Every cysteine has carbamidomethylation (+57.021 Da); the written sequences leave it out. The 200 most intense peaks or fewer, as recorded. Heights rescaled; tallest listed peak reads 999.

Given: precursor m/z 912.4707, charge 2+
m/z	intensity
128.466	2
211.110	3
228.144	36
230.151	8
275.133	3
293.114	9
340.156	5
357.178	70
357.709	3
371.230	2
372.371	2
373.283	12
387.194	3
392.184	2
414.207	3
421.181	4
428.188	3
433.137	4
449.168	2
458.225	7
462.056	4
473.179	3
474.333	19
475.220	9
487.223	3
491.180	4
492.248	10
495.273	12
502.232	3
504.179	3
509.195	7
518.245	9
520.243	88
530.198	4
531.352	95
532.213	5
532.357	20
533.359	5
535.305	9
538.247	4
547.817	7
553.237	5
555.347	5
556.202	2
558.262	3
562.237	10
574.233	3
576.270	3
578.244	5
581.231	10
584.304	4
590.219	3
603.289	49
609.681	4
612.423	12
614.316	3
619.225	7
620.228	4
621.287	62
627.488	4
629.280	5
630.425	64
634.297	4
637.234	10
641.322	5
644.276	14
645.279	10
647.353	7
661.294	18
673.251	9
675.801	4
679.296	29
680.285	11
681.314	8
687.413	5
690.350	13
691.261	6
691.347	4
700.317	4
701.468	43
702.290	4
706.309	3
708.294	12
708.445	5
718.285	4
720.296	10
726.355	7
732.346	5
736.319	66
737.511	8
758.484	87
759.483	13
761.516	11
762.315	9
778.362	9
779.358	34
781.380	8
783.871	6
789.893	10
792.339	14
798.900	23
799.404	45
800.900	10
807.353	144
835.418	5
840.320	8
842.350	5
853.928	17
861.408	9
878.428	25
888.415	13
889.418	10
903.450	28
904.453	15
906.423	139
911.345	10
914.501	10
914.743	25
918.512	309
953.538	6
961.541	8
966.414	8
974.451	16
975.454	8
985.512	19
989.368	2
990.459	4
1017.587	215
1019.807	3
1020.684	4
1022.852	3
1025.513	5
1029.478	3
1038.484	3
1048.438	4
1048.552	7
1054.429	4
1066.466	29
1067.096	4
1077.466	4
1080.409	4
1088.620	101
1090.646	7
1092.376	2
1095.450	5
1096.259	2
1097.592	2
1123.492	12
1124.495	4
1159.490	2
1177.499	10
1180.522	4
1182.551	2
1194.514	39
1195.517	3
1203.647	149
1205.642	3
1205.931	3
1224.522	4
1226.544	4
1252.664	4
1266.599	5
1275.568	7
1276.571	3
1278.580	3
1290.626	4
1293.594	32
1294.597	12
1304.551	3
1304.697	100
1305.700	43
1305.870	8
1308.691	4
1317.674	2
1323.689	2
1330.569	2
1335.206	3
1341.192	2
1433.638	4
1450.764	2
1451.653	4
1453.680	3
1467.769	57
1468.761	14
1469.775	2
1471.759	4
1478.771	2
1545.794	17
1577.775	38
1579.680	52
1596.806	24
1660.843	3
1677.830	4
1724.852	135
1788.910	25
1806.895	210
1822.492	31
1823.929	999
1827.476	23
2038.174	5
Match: VQEYTDAVCGAVGTLLK - 99%
Calculated monoisotopic mass: 1822.9135 Da; Precursor error: +7.3 ppm; Cleavages seen: 15 of 16; Source protein: Uncharacterized protein (AM587_10004340, A0A0W8CW84); Species: Phytophthora nicotianae; Observed mass: 1822.927 Da
Fragment matches:
* 211.11 = b2-NH3
* 293.11 = int EY
* 340.16 = b3-NH3
* 357.18 = b3
* 371.23 = y8-NH3(2+)
* 373.28 = y3
* 474.33 = y4
* 492.25 = a4
* 502.23 = b4-H2O
* 520.24 = b4
* 531.35 = y5
* 532.36 = y5 iso1
* 533.36 = y5 iso2
* 603.29 = b5-H2O
* 612.42 = y6-H2O
* 621.29 = b5
* 630.43 = y6
* 701.47 = y7
* 736.32 = b6
* 758.48 = y8
* 759.48 = y8 iso1
* 779.36 = a7
* 789.89 = y15-H2O(2+)
* 798.90 = y15(2+)
* 807.35 = b7
* 853.93 = y16-H2O(2+)
* 878.43 = a8
* 888.42 = b8-H2O
* 889.42 = b8-H2O iso1
* 903.45 = p-H2O(2+)
* 906.42 = b8
* 918.51 = y9
* 1017.59 = y10
* 1048.44 = b9-H2O
* 1066.47 = b9
* 1088.62 = y11
* 1123.49 = b10
* 1124.50 = b10 iso1
* 1177.50 = b11-NH3
* 1194.51 = b11
* 1195.52 = b11 iso1
* 1203.65 = y12
* 1275.57 = b12-H2O
* 1276.57 = b12-H2O iso1
* 1293.59 = b12
* 1294.60 = b12 iso1
* 1304.70 = y13
* 1305.70 = y13 iso1
* 1433.64 = b14-H2O
* 1451.65 = b14
* 1467.77 = y14
* 1468.76 = y14 iso1
* 1469.78 = y14 iso2
* 1596.81 = y15
* 1677.83 = b16
* 1724.85 = y16
* 1823.93 = p

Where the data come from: Sampled organism(s): Phytophthora nicotianae. Protease for the digest: trypsin. Measured on timsTOF Pro.